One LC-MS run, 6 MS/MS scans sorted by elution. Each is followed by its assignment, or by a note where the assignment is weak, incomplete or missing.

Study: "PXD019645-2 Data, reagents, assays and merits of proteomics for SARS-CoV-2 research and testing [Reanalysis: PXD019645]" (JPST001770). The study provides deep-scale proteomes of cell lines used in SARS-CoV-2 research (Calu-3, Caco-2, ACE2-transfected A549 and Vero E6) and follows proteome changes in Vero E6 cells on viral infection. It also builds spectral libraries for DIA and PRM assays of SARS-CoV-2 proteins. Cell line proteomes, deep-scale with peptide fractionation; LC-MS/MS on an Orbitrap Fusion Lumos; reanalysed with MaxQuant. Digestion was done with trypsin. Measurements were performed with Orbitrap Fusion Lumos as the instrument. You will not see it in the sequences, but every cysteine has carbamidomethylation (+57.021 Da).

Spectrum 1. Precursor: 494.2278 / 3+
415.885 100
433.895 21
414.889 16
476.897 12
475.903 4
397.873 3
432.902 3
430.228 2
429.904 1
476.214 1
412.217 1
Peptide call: no peptide assigned

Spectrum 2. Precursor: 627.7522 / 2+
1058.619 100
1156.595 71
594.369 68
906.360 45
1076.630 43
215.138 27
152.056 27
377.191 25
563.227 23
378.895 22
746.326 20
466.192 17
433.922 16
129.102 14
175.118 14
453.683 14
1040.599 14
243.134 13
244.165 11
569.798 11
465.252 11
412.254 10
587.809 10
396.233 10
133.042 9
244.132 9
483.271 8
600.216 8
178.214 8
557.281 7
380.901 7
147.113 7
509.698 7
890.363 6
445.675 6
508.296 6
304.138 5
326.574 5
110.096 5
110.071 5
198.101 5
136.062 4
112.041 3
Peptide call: none found

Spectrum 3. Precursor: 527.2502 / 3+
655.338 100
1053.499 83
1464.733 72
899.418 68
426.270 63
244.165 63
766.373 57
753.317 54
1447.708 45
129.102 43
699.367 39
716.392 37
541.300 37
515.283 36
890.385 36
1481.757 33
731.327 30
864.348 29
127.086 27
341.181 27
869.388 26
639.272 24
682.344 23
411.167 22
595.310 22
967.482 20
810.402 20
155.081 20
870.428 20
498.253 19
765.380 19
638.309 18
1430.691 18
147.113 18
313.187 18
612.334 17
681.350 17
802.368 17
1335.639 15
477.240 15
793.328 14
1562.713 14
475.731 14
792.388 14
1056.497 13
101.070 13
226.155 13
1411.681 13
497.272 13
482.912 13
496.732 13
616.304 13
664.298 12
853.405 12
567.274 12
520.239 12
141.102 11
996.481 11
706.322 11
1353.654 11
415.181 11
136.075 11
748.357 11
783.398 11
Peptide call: no peptide assigned

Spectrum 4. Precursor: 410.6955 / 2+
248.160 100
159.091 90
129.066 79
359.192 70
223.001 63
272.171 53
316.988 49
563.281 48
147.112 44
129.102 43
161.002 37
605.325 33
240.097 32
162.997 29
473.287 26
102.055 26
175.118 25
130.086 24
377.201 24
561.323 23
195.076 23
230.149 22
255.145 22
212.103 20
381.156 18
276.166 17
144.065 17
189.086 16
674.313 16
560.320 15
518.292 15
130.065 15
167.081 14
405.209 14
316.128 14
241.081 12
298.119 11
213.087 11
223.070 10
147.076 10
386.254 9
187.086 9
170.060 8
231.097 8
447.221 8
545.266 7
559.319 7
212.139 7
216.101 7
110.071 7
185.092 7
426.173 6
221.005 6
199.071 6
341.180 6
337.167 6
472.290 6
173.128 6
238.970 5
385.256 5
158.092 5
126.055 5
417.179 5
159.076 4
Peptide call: unknown

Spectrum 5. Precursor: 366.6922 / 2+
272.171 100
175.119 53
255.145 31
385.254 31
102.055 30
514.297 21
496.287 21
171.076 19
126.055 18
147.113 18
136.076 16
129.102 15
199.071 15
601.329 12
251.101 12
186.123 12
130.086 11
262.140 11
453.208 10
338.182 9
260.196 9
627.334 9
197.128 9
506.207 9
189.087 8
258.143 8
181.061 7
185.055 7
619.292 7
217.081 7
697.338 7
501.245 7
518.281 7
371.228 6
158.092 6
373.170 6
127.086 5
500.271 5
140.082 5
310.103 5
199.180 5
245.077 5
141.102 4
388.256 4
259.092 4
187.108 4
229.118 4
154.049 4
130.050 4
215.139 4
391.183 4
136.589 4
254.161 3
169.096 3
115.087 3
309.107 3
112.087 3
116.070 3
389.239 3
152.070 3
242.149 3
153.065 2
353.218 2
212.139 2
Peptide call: unassigned

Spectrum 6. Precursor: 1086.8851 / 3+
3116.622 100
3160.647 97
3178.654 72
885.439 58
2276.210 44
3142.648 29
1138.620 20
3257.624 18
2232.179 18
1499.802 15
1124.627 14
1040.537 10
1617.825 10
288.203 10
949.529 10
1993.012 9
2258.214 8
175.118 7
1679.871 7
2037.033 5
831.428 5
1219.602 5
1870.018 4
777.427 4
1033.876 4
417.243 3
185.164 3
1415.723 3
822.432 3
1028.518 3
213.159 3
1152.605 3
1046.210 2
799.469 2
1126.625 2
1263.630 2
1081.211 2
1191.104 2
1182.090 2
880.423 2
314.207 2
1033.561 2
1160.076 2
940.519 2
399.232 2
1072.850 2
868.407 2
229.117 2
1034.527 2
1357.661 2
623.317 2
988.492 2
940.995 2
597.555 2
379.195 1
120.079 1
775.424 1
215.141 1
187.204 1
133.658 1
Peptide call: unknown